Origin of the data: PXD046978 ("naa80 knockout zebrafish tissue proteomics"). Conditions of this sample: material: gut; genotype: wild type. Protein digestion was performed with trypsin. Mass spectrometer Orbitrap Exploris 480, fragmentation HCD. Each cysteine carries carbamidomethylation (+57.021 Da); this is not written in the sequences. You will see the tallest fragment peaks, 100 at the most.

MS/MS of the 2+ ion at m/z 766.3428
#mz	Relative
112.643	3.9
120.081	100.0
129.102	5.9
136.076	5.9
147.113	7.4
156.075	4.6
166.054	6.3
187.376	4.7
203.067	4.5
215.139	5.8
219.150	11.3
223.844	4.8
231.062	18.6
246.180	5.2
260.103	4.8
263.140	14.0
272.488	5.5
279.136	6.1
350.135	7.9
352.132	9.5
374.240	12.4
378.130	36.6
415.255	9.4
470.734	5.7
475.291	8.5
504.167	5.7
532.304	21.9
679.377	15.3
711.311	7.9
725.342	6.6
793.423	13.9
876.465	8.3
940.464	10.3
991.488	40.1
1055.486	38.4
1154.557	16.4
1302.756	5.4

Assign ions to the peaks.
147.113: y_1 +K, 246.180: y_2 +V, 374.240: y_4 +GA, 475.291: y_5 +T, 532.304: y_6 +G, 679.377: y_7 +F, 793.423: y_8 +N, 940.464: y_9 +M(+15.99), 470.734: y_9 2+, 1055.486: y_10 +D, 1154.557: y_11 +V, 231.062: b_2 +DD, 378.130: b_3 +F, 129.102: y_1-H2O, 876.465: y_9-CH4SO, 991.488: y_10-CH4SO, 203.067: a_2, 350.135: a_3, 120.081: Imm-F

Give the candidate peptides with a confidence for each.
DDFVDM(+15.99)NFGTGAVK (0.99)

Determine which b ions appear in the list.
b2 and b3.